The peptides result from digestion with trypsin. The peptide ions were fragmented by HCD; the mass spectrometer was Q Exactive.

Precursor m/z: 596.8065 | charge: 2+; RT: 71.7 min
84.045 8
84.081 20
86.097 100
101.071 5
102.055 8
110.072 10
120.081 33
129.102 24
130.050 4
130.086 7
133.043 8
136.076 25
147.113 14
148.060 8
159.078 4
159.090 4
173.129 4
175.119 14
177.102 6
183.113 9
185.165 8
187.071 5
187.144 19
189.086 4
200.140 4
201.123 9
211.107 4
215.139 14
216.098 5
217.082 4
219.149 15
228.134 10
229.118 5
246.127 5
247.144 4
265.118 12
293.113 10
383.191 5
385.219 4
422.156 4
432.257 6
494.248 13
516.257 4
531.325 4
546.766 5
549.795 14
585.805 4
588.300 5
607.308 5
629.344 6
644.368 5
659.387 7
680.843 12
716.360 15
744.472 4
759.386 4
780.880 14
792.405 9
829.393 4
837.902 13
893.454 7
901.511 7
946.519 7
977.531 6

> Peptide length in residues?
10 residues long.

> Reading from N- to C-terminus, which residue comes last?
K, that is, lysine.

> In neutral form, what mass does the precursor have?
1191.598 Da, from (m/z − 1.00728) × 2.

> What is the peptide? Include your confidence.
{"ADLTYLMTHK": "secure, 99%"}

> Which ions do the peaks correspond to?
immonium L/I 86.097; immonium Y 136.076; y1-H2O 129.102; immonium K-NH3 84.081; y1 147.113; immonium H 110.072; y6 792.405; y1-NH3 130.086; y7 893.454; y5 629.344; b4-H2O 383.191; b2 187.071; a2 159.078; y4 516.257; y3 385.219

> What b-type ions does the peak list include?
b2.

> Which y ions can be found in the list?
y1, y3, y4, y5, y6 and y7.

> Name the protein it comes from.
mitogen-activated protein kinase kinase (NEMVEDRAFT_v1g91949, A7RSF4), residues 321 to 330.

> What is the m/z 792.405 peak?
m/z 792.405: y6, the last 6 residues (YLMTHK), charge 1+.